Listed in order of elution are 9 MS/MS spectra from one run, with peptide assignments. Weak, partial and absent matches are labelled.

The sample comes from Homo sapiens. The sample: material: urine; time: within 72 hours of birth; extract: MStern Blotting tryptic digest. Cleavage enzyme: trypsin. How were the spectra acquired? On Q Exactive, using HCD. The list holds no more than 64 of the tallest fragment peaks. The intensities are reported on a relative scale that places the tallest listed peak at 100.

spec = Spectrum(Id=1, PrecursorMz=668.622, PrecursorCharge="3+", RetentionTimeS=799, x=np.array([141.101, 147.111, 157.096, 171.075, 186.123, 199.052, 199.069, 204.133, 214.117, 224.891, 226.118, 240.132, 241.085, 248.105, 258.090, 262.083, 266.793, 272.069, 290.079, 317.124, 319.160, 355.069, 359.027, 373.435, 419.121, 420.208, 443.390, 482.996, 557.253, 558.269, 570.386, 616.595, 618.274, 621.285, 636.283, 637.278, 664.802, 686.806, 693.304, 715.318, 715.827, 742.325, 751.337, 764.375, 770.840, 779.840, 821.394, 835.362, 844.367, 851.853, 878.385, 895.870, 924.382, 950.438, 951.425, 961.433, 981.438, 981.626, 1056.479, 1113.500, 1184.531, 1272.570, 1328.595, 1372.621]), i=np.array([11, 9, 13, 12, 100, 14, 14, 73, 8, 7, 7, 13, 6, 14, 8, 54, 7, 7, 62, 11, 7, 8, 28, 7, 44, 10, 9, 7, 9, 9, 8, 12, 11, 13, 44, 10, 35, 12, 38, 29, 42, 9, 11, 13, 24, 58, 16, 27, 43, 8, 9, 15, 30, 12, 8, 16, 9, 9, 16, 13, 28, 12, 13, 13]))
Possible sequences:
1. GVC(+57.02)EETSGAYE(+57.02)KTDTDGK	0.50
2. GVC(+57.02)EETSGAYEKTD(+57.02)TDGK	0.15
3. GVC(+57.02)EETSGAYEK(+57.02)TDTDGK	0.10
Annotated peaks (best match):
| m/z | ion |
|---|---|
| 147.111 | y1 |
| 204.133 | y2 |
| 319.160 | y3 |
| 420.208 | y4 |
| 636.283 | y6 |
| 764.375 | y7 |
| 950.438 | y8 |
| 1113.500 | y9 |
| 557.253 | y9^2+ |
| 1184.531 | y10 |
| 621.285 | y11^2+ |
| 1328.595 | y12 |
| 664.802 | y12^2+ |
| 715.318 | y13^2+ |
| 779.840 | y14^2+ |
| 844.367 | y15^2+ |
| 924.382 | y16^2+ |
| 157.096 | b2 |
| 317.124 | b3 |
| 186.123 | y2-H2O |
| 618.274 | y6-H2O |
| 770.840 | y14-H2O^2+ |
| 835.362 | y15-H2O^2+ |
| 262.083 | internal C(+57.02)E-CO |
| 272.069 | internal C(+57.02)E-H2O |
| 290.079 | internal C(+57.02)E |
| 419.121 | internal C(+57.02)EE |

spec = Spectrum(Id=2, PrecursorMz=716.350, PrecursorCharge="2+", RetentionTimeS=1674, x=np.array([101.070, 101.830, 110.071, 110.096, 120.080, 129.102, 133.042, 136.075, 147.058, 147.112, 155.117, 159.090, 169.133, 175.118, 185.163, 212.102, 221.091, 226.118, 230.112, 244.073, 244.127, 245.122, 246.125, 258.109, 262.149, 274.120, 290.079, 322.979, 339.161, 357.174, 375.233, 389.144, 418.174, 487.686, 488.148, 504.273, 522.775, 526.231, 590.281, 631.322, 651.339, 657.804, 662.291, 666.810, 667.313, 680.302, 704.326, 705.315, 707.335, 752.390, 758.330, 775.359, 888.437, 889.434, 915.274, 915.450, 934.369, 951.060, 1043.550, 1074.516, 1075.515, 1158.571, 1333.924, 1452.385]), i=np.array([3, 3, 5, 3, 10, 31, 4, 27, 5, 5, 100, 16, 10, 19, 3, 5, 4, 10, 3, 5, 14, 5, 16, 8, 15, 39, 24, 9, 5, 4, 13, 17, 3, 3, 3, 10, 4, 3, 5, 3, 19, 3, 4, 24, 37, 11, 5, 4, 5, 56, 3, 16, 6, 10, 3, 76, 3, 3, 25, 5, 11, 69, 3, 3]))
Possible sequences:
1. (+43.01)-VMDKYTFELSR	0.45
Annotated peaks:
| m/z | ion |
|---|---|
| 175.118 | y1 |
| 262.149 | y2 |
| 375.233 | y3 |
| 504.273 | y4 |
| 651.339 | y5 |
| 752.390 | y6 |
| 915.450 | y7 |
| 1043.550 | y8 |
| 1158.571 | y9 |
| 274.120 | b2 |
| 389.144 | b3 |
| 680.302 | b5 |
| 245.122 | y2-NH3 |
| 662.291 | b5-H2O |
| 246.125 | a2 |
| 707.335 | precursor-H2O^2+ |
| 244.127 | internal DK |
| 120.080 | F immonium |
| 136.075 | Y immonium |

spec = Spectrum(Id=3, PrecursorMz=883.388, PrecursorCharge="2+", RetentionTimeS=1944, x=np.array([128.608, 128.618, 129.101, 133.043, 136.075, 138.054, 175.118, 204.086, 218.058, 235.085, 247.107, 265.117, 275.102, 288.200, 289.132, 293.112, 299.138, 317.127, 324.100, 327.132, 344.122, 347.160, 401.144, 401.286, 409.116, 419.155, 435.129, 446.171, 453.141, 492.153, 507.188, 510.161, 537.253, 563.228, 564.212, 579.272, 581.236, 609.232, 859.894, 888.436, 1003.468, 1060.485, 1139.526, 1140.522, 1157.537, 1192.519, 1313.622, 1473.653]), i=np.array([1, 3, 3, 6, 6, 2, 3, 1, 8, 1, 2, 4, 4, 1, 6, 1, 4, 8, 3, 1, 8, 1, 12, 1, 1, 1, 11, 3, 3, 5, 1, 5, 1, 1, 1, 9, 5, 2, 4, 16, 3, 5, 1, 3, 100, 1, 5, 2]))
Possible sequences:
1. EYC(+57.02)GVPGDGD(+57.02)EELLR	0.25
2. EYC(+57.02)GVPGDGDE(+57.02)ELLR	0.25
3. EYC(+57.02)GVPGDGDEE(+57.02)LLR	0.25
Annotated peaks (best match):
| m/z | ion |
|---|---|
| 175.118 | y1 |
| 288.200 | y2 |
| 401.286 | y3 |
| 888.436 | y7 |
| 1003.468 | y8 |
| 1060.485 | y9 |
| 1157.537 | y10 |
| 579.272 | y10^2+ |
| 1313.622 | y12 |
| 1473.653 | y13 |
| 293.112 | b2 |
| 453.141 | b3 |
| 510.161 | b4 |
| 609.232 | b5 |
| 1139.526 | y10-H2O |
| 275.102 | b2-H2O |
| 435.129 | b3-H2O |
| 492.153 | b4-H2O |
| 265.117 | a2 |
| 581.236 | a5 |
| 218.058 | internal C(+57.02)G |
| 317.127 | internal C(+57.02)GV |
| 324.100 | internal YC(+57.02) |
| 133.043 | C(cam) immonium |
| 136.075 | Y immonium |

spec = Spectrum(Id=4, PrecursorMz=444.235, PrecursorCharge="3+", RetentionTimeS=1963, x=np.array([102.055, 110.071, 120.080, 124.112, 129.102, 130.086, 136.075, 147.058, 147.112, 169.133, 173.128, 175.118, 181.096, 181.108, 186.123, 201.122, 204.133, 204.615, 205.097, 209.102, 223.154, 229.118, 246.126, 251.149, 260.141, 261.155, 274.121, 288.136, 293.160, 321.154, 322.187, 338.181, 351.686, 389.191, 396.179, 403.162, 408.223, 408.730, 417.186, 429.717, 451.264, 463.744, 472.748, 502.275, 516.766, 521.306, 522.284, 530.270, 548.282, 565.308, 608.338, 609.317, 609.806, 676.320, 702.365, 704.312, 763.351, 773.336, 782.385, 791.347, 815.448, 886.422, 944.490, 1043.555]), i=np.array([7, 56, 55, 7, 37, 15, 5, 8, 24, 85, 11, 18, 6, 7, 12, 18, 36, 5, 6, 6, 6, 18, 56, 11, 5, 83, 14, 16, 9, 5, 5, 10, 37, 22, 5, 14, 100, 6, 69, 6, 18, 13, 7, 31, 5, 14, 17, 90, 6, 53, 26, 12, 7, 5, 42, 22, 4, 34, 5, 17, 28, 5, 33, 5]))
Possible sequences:
1. (+43.01)-LMVELHNLYR	0.65
Annotated peaks:
| m/z | ion |
|---|---|
| 175.118 | y1 |
| 338.181 | y2 |
| 451.264 | y3 |
| 565.308 | y4 |
| 702.365 | y5 |
| 351.686 | y5^2+ |
| 815.448 | y6 |
| 408.223 | y6^2+ |
| 944.490 | y7 |
| 472.748 | y7^2+ |
| 1043.555 | y8 |
| 522.284 | y8^2+ |
| 288.136 | b2 |
| 321.154 | y2-NH3 |
| 548.282 | y4-NH3 |
| 463.744 | y7-H2O^2+ |
| 129.102 | a1 |
| 260.141 | a2 |
| 102.055 | E immonium |
| 110.071 | H immonium |
| 136.075 | Y immonium |

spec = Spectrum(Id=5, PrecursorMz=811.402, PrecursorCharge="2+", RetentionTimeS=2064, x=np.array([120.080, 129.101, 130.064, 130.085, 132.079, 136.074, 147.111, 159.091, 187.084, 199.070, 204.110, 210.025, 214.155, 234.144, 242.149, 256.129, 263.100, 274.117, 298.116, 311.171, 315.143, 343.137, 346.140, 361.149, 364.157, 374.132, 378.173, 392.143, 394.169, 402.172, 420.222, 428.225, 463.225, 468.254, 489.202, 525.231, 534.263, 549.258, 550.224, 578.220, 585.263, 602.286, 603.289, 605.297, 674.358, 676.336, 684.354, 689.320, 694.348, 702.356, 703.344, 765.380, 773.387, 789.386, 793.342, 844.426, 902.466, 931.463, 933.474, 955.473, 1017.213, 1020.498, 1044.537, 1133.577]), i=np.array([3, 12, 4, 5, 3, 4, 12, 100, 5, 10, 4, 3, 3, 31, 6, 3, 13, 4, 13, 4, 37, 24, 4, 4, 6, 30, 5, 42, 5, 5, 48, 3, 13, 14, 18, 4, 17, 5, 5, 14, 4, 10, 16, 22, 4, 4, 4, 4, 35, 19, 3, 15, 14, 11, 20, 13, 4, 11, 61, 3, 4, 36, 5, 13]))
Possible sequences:
1. SSWQLSPAAPEHVAAA	0.90
PTMs: none; Molecular formula: C72H108N20O23; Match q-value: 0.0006; Order not shown by the fragments: S1-W3, P7-A8, P10-E11, H12-A16
Annotated peaks:
| m/z | ion |
|---|---|
| 468.254 | y5 |
| 694.348 | y7 |
| 765.380 | y8 |
| 933.474 | y10 |
| 1020.498 | y11 |
| 1133.577 | y12 |
| 361.149 | b3 |
| 489.202 | b4 |
| 602.286 | b5 |
| 689.320 | b6 |
| 676.336 | y7-H2O |
| 343.137 | b3-H2O |
| 585.263 | b5-NH3 |
| 242.149 | internal VAA |
| 256.129 | internal SPA |
| 364.157 | internal PEH |
| 402.172 | internal SWQ |
| 428.225 | internal WQL |
| 463.225 | internal PEHV |
| 534.263 | internal PEHVA |
| 605.297 | internal PEHVAA |
| 159.091 | W immonium |

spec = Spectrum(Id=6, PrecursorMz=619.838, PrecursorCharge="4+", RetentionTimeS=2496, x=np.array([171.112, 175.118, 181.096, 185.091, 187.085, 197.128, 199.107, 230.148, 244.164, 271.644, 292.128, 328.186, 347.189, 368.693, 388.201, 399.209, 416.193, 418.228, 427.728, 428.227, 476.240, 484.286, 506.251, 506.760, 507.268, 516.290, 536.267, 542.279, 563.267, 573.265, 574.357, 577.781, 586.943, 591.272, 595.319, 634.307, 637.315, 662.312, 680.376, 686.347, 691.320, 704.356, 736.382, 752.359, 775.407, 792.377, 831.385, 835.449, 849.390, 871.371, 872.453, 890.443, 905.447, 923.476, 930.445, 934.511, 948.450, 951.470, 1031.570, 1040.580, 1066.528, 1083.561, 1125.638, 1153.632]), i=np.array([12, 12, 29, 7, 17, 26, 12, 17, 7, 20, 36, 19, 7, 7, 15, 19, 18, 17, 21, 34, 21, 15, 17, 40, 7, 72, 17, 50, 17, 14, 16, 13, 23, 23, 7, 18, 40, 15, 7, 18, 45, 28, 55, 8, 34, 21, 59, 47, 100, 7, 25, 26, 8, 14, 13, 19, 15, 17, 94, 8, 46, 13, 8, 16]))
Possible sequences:
1. YQVLRDPPFASGLPVVVTHSHR with an M+1 precursor	0.99
PTMs: none; Molecular formula: C113H175N33O30; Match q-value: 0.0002; Order not shown by the fragments: Y1-Q2, V3-D6, P8-F9, A10-L13, S20-H21
Annotated peaks:
| m/z | ion |
|---|---|
| 175.118 | y1 |
| 399.209 | y3 |
| 536.267 | y4 |
| 637.315 | y5 |
| 736.382 | y6 |
| 368.693 | y6^2+ |
| 835.449 | y7 |
| 418.228 | y7^2+ |
| 934.511 | y8 |
| 1031.570 | y9 |
| 516.290 | y9^2+ |
| 680.376 | y13^2+ |
| 292.128 | b2 |
| 775.407 | b6 |
| 872.453 | b7 |
| 427.728 | b7-H2O^2+ |
| 484.286 | internal VLRD |
| 428.227 | b7-H2O^2+ iso1 |

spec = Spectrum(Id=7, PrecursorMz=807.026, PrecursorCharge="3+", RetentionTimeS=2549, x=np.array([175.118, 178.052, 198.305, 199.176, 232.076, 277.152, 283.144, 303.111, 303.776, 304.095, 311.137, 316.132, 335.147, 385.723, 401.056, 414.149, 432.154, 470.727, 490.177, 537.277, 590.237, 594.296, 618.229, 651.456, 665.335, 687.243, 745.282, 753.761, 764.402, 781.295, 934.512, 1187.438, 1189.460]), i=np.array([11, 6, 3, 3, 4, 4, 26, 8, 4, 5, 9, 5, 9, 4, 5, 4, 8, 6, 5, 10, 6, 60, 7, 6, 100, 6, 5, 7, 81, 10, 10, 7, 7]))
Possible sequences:
1. (+43.01)-AGMEWYQTC(+57.02)SNNGLVAGFQSR	0.80
Annotated peaks:
| m/z | ion |
|---|---|
| 175.118 | y1 |
| 537.277 | y4 |
| 594.296 | y5 |
| 665.335 | y6 |
| 764.402 | y7 |
| 934.512 | y9 |
| 303.111 | b3 |
| 432.154 | b4 |
| 618.229 | b5 |
| 781.295 | b6 |
| 590.237 | a5 |

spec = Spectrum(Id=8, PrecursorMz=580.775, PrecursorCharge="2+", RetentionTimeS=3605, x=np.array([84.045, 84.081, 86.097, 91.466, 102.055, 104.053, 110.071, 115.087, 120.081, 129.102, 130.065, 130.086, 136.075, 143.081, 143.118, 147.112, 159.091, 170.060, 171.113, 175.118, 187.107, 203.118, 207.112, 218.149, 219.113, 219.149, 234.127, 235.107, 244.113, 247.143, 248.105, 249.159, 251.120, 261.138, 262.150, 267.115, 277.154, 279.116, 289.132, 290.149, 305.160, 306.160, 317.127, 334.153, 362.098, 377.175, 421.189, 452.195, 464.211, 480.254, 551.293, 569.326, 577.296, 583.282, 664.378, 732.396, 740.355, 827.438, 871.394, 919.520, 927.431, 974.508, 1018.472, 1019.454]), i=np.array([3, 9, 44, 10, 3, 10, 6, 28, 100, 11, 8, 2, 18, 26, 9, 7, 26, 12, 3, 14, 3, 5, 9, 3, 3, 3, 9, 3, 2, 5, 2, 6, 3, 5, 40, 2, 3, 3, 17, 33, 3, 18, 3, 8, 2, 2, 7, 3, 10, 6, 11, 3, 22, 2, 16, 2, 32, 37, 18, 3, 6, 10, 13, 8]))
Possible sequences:
1. (+43.01)-VFMYLSDSR	0.85
PTMs: carbamylation on the N-terminus; Molecular formula: C51H77N13O16S; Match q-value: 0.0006; Order not shown by the fragments: none
Annotated peaks:
| m/z | ion |
|---|---|
| 175.118 | y1 |
| 262.150 | y2 |
| 377.175 | y3 |
| 464.211 | y4 |
| 577.296 | y5 |
| 740.355 | y6 |
| 871.394 | y7 |
| 1018.472 | y8 |
| 143.081 | b1 |
| 290.149 | b2 |
| 421.189 | b3 |
| 115.087 | a1 |
| 249.159 | internal YL-CO |
| 251.120 | internal FM-CO |
| 277.154 | internal YL |
| 279.116 | internal FM |
| 86.097 | L/I immonium |
| 104.053 | M immonium |
| 120.081 | F immonium |
| 136.075 | Y immonium |

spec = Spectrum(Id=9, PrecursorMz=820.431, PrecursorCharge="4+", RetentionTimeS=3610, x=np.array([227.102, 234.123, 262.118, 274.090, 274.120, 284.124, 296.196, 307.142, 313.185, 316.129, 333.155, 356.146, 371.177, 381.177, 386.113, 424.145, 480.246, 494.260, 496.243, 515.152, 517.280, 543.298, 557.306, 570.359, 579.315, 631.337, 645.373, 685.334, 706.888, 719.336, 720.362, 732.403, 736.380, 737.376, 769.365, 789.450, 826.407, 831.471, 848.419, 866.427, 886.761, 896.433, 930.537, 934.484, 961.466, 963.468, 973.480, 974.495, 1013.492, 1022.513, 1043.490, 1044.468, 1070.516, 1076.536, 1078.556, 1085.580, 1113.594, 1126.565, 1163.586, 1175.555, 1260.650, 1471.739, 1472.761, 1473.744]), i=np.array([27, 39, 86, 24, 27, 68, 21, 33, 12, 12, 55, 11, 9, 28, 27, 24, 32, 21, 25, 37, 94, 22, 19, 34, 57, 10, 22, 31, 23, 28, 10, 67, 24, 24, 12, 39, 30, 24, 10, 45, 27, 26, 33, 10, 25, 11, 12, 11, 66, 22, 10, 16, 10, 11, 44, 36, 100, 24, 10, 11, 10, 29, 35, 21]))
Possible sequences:
1. NFAPIPGEPVVPILC(+57.02)SNPNFPEELKPLC(+57.02)K with an M+2 precursor	0.90
PTMs: carbamidomethylation on C15 and carbamidomethylation on C28; Molecular formula: C150H234N36O42S2; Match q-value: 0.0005; Order not shown by the fragments: N1-F2, P4-I5, P6-E8, P9-V10, P12-I13, L14-N17, P18-N19, P21-L24, P26-L27, C28-K29
Annotated peaks:
| m/z | ion |
|---|---|
| 307.142 | y2 |
| 517.280 | y4 |
| 645.373 | y5 |
| 1113.594 | y9 |
| 557.306 | y9^2+ |
| 1260.650 | y10 |
| 1471.739 | y12 |
| 736.380 | y12^2+ |
| 973.480 | y16^2+ |
| 1078.556 | y18^2+ |
| 1472.761 | y26^2+ |
| 262.118 | b2 |
| 333.155 | b3 |
| 543.298 | b5 |
| 826.407 | b8 |
| 1022.513 | b10 |
| 316.129 | b3-NH3 |
| 234.123 | a2 |
| 284.124 | internal PGE |
| 296.196 | internal PVV |
| 356.146 | internal PEE |
| 381.177 | internal PGEP |
| 480.246 | internal PGEPV |
| 494.260 | internal PIPGE |
| 579.315 | internal PGEPVV |
| 685.334 | internal PILC(+57.02)SN |